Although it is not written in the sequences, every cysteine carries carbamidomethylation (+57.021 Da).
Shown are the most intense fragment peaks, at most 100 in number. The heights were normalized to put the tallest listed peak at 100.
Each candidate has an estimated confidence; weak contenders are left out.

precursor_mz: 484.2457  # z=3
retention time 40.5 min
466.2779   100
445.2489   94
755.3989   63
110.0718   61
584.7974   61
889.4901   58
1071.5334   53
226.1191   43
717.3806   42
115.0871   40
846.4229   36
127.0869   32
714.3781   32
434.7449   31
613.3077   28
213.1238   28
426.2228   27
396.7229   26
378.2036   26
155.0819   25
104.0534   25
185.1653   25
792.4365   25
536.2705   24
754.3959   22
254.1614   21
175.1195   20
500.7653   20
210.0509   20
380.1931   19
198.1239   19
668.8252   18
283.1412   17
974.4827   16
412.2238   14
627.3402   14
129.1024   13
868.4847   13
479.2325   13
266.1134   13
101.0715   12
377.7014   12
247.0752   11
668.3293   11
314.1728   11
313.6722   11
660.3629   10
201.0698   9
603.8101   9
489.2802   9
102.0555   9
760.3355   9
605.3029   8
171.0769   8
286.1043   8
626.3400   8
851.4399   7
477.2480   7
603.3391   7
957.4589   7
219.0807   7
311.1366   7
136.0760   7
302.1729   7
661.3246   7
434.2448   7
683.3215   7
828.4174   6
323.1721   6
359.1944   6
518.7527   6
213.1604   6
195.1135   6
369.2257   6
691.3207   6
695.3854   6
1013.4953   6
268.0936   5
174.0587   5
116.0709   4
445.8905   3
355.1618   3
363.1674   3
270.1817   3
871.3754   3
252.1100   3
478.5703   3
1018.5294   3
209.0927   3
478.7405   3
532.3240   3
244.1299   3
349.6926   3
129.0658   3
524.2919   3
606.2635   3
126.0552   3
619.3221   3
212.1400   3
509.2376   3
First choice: PQGPPQQ[Deamidated]GGHPRPP
Probability correct: 0.99
Other candidates: nothing close
Mods: deamidation on Q7; Calculated monoisotopic mass: 1449.7113 Da; Observed mass: 1449.715 Da; Order not shown by the fragments: P1-Q2
Assignments: {"101.07": "imm(Q)", "110.07": "imm(H)", "116.07": "y1", "127.09": "internal GP-CO", "155.08": "internal GP", "195.11": "y2-H2O", "198.12": "a2", "209.09": "b2-NH3", "213.12": "y2", "226.12": "b2", "252.11": "internal GGH", "254.16": "internal PR", "266.11": "b3-NH3", "283.14": "b3", "302.17": "y5++", "323.17": "internal PPQ", "355.16": "internal PQQ[Deamidated]", "359.19": "y7++", "363.17": "b4-NH3", "369.23": "y3", "380.19": "b4", "466.28": "y4", "477.25": "b5", "478.57": "precursor-NH3+++", "479.23": "y9-NH3++", "509.24": "internal PPQQ[Deamidated]G", "536.27": "y10++", "584.80": "y11++", "603.34": "y5", "605.30": "b6", "606.26": "internal PQQ[Deamidated]GGH", "613.31": "y12++", "660.36": "y6", "668.33": "b13++", "668.83": "y13-NH3++", "717.38": "y7", "846.42": "y8", "957.46": "y9-NH3", "974.48": "y9", "1071.53": "y10"}

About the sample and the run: The sample was sourced from Homo sapiens. MS/MS fragmentation: HCD.